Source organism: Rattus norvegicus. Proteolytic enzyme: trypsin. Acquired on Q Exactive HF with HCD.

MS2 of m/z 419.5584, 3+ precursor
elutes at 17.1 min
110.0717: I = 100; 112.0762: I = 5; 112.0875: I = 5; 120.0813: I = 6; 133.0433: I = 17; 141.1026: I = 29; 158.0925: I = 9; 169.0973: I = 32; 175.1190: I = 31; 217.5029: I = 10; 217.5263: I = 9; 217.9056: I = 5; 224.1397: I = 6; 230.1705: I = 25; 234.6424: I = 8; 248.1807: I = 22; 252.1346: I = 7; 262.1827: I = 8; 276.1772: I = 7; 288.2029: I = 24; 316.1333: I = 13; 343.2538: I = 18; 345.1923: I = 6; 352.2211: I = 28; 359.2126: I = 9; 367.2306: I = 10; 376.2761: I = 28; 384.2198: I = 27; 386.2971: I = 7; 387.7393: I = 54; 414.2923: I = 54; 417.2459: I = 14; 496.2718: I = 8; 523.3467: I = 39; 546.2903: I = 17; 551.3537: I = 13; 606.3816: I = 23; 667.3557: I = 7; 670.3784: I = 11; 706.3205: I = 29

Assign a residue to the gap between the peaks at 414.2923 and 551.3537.
The residue matching the gap of 137.0614 is histidine (H), residue mass 137.0589.

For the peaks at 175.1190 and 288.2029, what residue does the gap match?
Gap: 113.0839 | Match: leucine or isoleucine (L/I) | Residue mass: 113.0841

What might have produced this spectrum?
  (tmt)-LAHC(cam)EELR	99%

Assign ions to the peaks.
110.0717 -> imm. H; 112.0875 -> imm. R-NH3; 133.0433 -> imm. C(cam); 158.0925 -> y1-NH3; 175.1190 -> y1; 230.1705 -> tag ion; 276.1772 -> b3 2+; 288.2029 -> y2; 343.2538 -> b1; 386.2971 -> a2; 414.2923 -> b2; 417.2459 -> y3; 546.2903 -> y4; 551.3537 -> b3; 706.3205 -> y5

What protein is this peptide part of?
Eukaryotic translation initiation factor 5B (Eif5b, B2GUV7), residues 846 to 853 (not unique: other genes encoding it, 2).